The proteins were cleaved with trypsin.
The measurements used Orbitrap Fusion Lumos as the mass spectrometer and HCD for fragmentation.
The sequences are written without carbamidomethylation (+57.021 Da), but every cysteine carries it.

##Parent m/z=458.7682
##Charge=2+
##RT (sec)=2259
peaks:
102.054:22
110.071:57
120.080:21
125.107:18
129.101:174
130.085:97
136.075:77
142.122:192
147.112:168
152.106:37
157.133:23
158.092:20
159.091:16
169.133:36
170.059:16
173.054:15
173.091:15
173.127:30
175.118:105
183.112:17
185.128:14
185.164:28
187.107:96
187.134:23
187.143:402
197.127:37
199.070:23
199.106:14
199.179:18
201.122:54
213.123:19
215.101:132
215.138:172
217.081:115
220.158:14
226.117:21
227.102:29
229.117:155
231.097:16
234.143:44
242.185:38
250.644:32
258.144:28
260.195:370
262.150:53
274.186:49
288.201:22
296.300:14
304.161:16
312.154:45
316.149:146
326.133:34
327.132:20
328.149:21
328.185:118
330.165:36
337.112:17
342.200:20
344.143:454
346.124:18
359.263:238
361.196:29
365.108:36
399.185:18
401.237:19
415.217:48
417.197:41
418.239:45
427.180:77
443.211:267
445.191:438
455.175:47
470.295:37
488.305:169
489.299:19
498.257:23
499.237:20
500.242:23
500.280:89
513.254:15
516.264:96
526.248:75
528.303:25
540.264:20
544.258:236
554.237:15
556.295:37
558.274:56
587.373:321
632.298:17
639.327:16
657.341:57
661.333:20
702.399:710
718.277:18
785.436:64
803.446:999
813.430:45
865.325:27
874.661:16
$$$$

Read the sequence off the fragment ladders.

The precursor ion at m/z 458.7682 carries charge 2+, so its neutral mass is 915.522 Da.

y ladder (C-terminus first), start = water + proton (19.018):
y1 147.112: +128.094 = K
y2 260.195: +113.083 = L/I
y3 359.263: +99.068 = V
y4 488.305: +129.042 = E
y5 587.373: +99.068 = V
y6 702.399: +115.026 = D
y7 803.446: +101.047 = T
From the final y ion to the full peptide (MH+): 113.08 = L/I

b ladder (N-terminus first), start = proton (1.007):
b2 215.138: +214.131 = a gap that may be L/I + T (this step gives no order)
b3 330.165: +115.027 = D
b5 558.274: +228.109 = a gap that may be D + L/I, or E + V, or M + P (this step gives no order)
b6 657.341: +99.067 = V
Final b -> MH+ less water: 241.18 = a gap that may be K + L/I (this step gives no order)

The match is ITDVEVLK (calculated mass 915.528 Da). The mass differences alone cannot distinguish L from I.

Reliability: almost certain, 99%
Interpreted peaks:
| m/z | ion |
|---|---|
| 102.054 | imm. E |
| 129.101 | y1-18 |
| 130.085 | y1-17 |
| 147.112 | y1 |
| 187.107 | int(DV-28) |
| 187.143 | a2 |
| 197.127 | b2-18 |
| 199.070 | int(TD-18) |
| 201.122 | int(VE-28) |
| 215.101 | int(DV) |
| 215.138 | b2 |
| 217.081 | int(TD) |
| 229.117 | int(VE) |
| 242.185 | y2-18 |
| 260.195 | y2 |
| 312.154 | b3-18 |
| 316.149 | int(TDV) |
| 326.133 | int(DVE-18) |
| 328.185 | int(VEV) |
| 330.165 | b3 |
| 342.200 | int(EVL) |
| 344.143 | int(DVE) |
| 359.263 | y3 |
| 443.211 | int(DVEV) |
| 445.191 | int(TDVE) |
| 470.295 | y4-18 |
| 488.305 | y4 |
| 540.264 | b5-18 |
| 558.274 | b5 |
| 587.373 | y5 |
| 639.327 | b6-18 |
| 657.341 | b6 |
| 702.399 | y6 |
| 785.436 | y7-18 |
| 803.446 | y7 |